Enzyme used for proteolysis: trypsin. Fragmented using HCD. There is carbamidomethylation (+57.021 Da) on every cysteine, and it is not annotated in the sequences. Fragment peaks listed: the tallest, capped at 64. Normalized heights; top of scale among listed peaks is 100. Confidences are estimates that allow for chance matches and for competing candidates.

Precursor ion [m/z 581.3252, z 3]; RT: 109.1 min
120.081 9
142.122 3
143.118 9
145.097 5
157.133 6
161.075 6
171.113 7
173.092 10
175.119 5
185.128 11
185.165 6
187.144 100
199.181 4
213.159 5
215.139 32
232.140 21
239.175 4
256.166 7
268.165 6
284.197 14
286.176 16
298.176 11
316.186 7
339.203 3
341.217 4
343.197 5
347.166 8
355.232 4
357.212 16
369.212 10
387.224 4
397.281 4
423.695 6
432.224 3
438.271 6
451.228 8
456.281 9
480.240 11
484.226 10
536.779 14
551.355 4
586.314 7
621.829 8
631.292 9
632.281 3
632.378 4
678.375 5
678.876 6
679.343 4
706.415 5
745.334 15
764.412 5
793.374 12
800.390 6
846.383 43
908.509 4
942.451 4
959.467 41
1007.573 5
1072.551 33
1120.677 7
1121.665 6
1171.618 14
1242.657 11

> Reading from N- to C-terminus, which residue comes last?
R (arginine).

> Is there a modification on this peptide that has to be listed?
No modification to report.

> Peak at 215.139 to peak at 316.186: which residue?
Observed 101.047, residue mass 101.048, matched to threonine (T).

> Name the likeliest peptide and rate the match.
TLTAIAVILTNFHDGR (near certain)

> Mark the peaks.
120.081 imm(F); 143.118 internal AV-CO; 145.097 internal TA-CO; 157.133 internal AI-CO; 171.113 internal AV; 173.092 internal TA; 175.119 y1; 185.128 internal AI; 185.165 internal VI-CO; 187.144 a2; 213.159 internal VI; 215.139 b2; 232.140 y2; 256.166 internal AIA; 268.165 internal LTA-H2O; 284.197 internal IAV; 286.176 internal LTA; 298.176 b3-H2O; 316.186 b3; 347.166 y3; 355.232 internal AIAV; 357.212 internal TAIA; 369.212 b4-H2O; 387.224 b4; 397.281 internal IAVI; 423.695 y7++; 480.240 y8++; 484.226 y4; 536.779 y9++; 586.314 y10++; 621.829 y11++; 631.292 y5; 678.375 y12++; 678.876 y12++ isotope; 745.334 y6; 764.412 y14++; 846.383 y7; 959.467 y8; 1072.551 y9; 1171.618 y10; 1242.657 y11